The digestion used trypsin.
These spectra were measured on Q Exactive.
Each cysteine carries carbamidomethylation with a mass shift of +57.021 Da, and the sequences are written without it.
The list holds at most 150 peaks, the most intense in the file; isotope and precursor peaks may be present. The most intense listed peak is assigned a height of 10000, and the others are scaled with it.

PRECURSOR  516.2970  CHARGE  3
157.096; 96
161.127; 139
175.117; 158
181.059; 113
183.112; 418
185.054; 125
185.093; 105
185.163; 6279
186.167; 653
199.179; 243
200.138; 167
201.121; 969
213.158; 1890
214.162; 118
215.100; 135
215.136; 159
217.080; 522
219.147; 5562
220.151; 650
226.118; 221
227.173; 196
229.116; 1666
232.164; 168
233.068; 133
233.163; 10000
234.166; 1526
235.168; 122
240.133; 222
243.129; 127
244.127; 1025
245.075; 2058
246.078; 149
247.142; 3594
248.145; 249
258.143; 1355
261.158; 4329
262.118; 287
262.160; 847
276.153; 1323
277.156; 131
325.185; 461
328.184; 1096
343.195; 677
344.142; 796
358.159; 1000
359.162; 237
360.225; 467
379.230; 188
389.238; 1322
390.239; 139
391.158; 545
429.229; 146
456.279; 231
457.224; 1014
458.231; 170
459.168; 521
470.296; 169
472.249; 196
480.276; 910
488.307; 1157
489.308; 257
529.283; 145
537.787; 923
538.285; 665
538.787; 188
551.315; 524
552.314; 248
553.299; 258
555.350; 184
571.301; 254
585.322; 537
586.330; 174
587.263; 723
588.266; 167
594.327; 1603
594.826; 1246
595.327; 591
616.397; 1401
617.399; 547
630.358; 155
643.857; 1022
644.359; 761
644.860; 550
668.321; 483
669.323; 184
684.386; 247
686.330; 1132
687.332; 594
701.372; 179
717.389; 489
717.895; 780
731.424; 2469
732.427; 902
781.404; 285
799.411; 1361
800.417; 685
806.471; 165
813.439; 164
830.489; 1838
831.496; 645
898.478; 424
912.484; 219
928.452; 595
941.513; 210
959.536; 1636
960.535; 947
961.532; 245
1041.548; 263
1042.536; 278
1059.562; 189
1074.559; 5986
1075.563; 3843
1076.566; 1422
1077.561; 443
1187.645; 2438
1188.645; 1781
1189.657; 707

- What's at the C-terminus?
  K (lysine).

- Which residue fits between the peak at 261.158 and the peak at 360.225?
  The gap amounts to 99.067; the matching residue is valine (V) at residue mass 99.068.

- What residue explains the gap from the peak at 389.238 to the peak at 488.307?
  It works out to 99.069, which fits valine (V) (residue mass 99.068).

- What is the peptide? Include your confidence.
  IFVIDEVDKVLEK [0.99]

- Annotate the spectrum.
  internal-VI-CO at 185.163; internal-VI-CO isotope at 186.167; internal-ID-CO at 201.121; internal-VI at 213.158; internal-VI isotope at 214.162; internal-VD at 215.100; internal-DE-CO at 217.080; internal-FV-CO at 219.147; internal-FV-CO isotope at 220.151; internal-ID at 229.116; a2+ at 233.163; a2+ isotope at 234.166; a2+ 2nd isotope at 235.168; internal-DK at 244.127; internal-DE at 245.075; internal-DE isotope at 246.078; internal-FV at 247.142; internal-FV isotope at 248.145; y2-H2O+ at 258.143; b2+ at 261.158; b2+ isotope at 262.160; y2+ at 276.153; y2+ isotope at 277.156; internal-VID at 328.184; internal-VDK at 343.195; internal-DEV at 344.142; internal-IDE at 358.159; internal-IDE isotope at 359.162; b3+ at 360.225; y3+ at 389.238; y3+ isotope at 390.239; internal-DKVL at 456.279; internal-VIDE at 457.224; internal-VIDE isotope at 458.231; internal-DEVD at 459.168; y4-H2O+ at 470.296; y8++ at 480.276; y4+ at 488.307; y4+ isotope at 489.308; y9++ at 537.787; y9++ isotope at 538.285; y9++ 2nd isotope at 538.787; b10-NH3++ at 571.301; y10-H2O++ at 585.322; y10++ at 594.327; y10++ isotope at 594.826; y10++ 2nd isotope at 595.327; y5+ at 616.397; y5+ isotope at 617.399; y11++ at 643.857; y11++ isotope at 644.359; y11++ 2nd isotope at 644.860; b6+ at 717.389; y6+ at 731.424; y6+ isotope at 732.427; y7+ at 830.489; y7+ isotope at 831.496; y8-H2O+ at 941.513; y8+ at 959.536; y8+ isotope at 960.535; y8+ 2nd isotope at 961.532; b9-H2O+ at 1041.548; b9-NH3+ at 1042.536; b9+ at 1059.562; y9+ at 1074.559; y9+ isotope at 1075.563; y9+ 2nd isotope at 1076.566; y9+ 3rd isotope at 1077.561; y10+ at 1187.645; y10+ isotope at 1188.645; y10+ 2nd isotope at 1189.657